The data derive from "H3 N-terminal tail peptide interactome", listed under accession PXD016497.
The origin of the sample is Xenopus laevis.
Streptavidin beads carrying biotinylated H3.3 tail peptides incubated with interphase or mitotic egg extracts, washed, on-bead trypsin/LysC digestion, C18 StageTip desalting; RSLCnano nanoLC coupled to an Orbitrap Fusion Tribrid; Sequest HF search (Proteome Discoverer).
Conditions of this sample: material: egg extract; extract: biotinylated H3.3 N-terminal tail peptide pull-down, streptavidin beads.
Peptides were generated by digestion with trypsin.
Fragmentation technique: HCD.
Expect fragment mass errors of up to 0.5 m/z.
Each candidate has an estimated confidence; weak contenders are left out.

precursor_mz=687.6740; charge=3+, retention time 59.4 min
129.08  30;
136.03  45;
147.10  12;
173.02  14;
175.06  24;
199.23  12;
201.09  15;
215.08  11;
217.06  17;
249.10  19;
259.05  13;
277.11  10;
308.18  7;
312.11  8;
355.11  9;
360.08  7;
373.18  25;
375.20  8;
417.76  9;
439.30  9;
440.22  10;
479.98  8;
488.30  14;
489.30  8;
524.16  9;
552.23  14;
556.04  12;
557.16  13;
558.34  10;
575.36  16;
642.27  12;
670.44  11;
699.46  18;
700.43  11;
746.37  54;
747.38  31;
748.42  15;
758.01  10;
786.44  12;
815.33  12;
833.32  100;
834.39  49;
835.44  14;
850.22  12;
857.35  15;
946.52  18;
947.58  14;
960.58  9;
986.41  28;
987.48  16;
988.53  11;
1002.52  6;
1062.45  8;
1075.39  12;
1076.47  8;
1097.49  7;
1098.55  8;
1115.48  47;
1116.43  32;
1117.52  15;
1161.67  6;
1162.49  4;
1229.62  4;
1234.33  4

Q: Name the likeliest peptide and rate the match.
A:
1) MLGHLFSAEEISGNSDVVR (99%)

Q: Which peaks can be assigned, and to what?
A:
175.06,y1
373.18,y3
488.30,y4
575.36,y5
746.37,y7
833.32,y8
946.52,y9
1075.39,y10
439.30,b4
552.23,b5
277.11,b5++
699.46,b6
786.44,b7
857.35,b8
986.41,b9
1115.48,b10
355.11,y3-H2O
815.33,y8-H2O
1097.49,b10-H2O
217.06,a2
747.38,y7 isotope
834.39,y8 isotope
947.58,y9 isotope
987.48,b9 isotope
1076.47,y10 isotope
1116.43,b10 isotope

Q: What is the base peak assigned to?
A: The ion y8 accounts for m/z 833.32: the last 8 residues (SGNSDVVR), charge 1+.

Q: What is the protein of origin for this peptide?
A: Protein NDRG2 (ndrg2, Q7ZY73), residues 193 to 211 (other genes whose proteins hold it: 4).

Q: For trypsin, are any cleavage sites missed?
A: Missed sites: 0.

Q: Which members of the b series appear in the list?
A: b4, b5, b6, b7, b8, b9 and b10.